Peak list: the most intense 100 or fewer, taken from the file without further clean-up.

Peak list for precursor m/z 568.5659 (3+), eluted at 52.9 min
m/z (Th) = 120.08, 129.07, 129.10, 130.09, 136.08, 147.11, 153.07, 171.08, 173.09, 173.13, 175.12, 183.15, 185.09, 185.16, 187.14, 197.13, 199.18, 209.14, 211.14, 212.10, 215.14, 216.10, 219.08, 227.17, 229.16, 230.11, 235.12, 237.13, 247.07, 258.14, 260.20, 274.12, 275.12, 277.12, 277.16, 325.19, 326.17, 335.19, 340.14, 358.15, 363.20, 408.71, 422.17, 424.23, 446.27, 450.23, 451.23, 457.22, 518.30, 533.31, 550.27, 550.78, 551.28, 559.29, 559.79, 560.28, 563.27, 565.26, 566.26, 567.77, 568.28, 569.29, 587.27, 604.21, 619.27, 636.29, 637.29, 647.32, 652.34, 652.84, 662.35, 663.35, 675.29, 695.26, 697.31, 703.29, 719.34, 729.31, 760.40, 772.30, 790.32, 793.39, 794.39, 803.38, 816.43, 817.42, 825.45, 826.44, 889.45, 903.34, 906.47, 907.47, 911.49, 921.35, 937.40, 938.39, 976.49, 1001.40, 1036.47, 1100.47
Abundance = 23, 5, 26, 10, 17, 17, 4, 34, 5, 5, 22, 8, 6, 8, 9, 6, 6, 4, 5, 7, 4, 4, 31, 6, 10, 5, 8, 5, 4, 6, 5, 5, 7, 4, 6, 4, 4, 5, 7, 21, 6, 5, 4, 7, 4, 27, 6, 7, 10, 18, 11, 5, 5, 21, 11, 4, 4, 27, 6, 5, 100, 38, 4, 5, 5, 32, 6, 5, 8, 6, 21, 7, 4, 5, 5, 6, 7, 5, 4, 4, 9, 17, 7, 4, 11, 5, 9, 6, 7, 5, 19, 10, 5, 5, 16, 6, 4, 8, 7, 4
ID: DMGYHVSMM(ox)ADSTSR 98%
Monoisotopic mass: 1702.6749 Da
Bonds covered: 11 of 14
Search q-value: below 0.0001
Taxon: Mus musculus
Measured neutral mass: 1702.676 Da
Order taken from the database: D1-M2, G3-Y4, T13-S14
Peaks accounted for: y(1) (175.12) | y(3) (363.20) | y(4) (450.23) | y(5) (565.26) | y(6) (636.29) | y(9) (1001.40) | y(10) (1100.47) | y(11) 2+ (619.27) | y(13) 2+ (729.31) | b(2) (247.07) | b(5) (604.21) | b(6) (703.29) | b(7) (790.32) | b(8) (921.35) | y(9)-CH4SO (937.40) | y(10)-CH4SO (1036.47) | y(11)-CH4SO 2+ (587.27) | y(13)-CH4SO 2+ (697.31) | b(7)-H2O (772.30) | b(8)-H2O (903.34) | a(2) (219.08) | a(6) (675.29) | int. GYH (358.15) | int. GYHV (457.22) | imm. Y (136.08) | y(4) iso1 (451.23) | y(6) iso1 (637.29)

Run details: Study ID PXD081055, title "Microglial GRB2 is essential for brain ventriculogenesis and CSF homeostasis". The sample material stems from Mus musculus. Sample details: material: whole brain; genotype: wild type (Grb2 fl/fl control). Proteins were proteolysed with trypsin. Fragmentation was carried out by HCD, with Q Exactive Plus as the instrument.